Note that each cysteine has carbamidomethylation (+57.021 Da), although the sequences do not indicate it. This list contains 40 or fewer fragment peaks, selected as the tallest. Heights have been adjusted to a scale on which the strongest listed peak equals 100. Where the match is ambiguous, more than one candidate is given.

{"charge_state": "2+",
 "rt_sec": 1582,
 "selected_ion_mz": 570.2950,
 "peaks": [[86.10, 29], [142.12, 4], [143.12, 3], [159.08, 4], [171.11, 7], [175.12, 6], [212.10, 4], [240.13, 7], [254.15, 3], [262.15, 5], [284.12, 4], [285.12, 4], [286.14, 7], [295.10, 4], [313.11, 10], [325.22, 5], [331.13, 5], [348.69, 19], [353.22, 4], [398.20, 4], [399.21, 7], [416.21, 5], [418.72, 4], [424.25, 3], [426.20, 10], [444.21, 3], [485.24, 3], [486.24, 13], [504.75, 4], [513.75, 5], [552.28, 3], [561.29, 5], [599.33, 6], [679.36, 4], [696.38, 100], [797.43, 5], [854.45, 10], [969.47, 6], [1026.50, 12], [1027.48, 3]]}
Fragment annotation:
  696.38 y6
  86.10 immonium L/I
  348.69 y6^2
  486.24 y4
  1026.50 y10
  854.45 y8
  426.20 b5-18
  286.14 b3
  171.11 b2
  969.47 y9
  175.12 y1
  599.33 y5
  561.29 parent-18^2
  331.13 int GDGT
  513.75 y10^2
  416.21 a5
  262.15 y2
  797.43 y7
  679.36 y6-17
  418.72 y8-18^2
  159.08 int GT
  504.75 y10-18^2
  143.12 a2
  485.24 y9^2
  444.21 b5
Peptide: LGDGTPLSHSR
Probability: 0.99
Modifications: none | Mass error: +2.1 ppm | Share of listed intensity explained: 80% | Backbone bonds with an ion: 9 of 10 | Source protein: Phenylacetic acid degradation protein PaaC (RAM_07955, A0A9R0NT28) | Taxon: Amycolatopsis mediterranei | Measured neutral mass: 1138.575 Da | Order not fixed by the main ion series: S8-H9

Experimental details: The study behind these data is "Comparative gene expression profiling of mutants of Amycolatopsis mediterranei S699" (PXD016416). The analysed material came from Amycolatopsis mediterranei S699. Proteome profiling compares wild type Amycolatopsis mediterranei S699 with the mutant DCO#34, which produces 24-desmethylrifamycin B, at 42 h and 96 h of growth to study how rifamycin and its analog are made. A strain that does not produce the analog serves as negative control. Experimental condition: material: cells. Proteins were digested with trypsin. Spectra were acquired on Q Exactive.